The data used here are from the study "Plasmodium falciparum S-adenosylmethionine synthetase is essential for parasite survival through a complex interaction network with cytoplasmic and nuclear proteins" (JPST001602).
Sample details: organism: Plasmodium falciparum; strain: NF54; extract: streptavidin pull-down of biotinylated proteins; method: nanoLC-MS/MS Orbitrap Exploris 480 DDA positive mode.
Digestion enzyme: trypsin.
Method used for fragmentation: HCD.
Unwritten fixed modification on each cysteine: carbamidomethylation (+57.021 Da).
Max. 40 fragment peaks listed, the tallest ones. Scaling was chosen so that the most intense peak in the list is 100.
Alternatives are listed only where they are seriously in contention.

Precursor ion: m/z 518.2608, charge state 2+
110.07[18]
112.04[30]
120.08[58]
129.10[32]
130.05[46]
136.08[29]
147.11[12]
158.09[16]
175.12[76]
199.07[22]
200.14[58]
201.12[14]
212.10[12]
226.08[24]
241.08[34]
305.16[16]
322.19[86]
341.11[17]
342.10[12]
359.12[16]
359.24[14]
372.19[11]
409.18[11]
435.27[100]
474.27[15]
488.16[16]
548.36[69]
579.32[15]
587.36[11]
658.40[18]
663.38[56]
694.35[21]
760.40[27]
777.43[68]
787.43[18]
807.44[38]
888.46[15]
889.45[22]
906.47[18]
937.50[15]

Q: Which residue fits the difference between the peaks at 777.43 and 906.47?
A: With a residue mass of 129.04, glutamate (E) matches the gap of 129.04.

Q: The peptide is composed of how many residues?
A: It contains 8 residues.

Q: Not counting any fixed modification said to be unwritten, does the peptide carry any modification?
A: Yes, as follows: acetylation on the N-terminus.

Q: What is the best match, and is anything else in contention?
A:
1. (ac)-SENDLLFR (99%)

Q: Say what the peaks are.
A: 175.12 (y1+), 322.19 (y2+), 435.27 (y3+), 548.36 (y4+), 663.38 (y5+), 777.43 (y6+), 906.47 (y7+), 130.05 (b1+), 488.16 (b4+), 158.09 (y1-NH3+), 305.16 (y2-NH3+), 760.40 (y6-NH3+), 888.46 (y7-H2O+), 241.08 (b2-H2O+), 341.11 (int. END-H2O), 359.12 (int. END), 120.08 (Imm-F)

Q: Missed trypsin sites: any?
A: There are none.

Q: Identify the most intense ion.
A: m/z 435.27 is due to y3+, that is, the last 3 residues (LFR), charge 1+.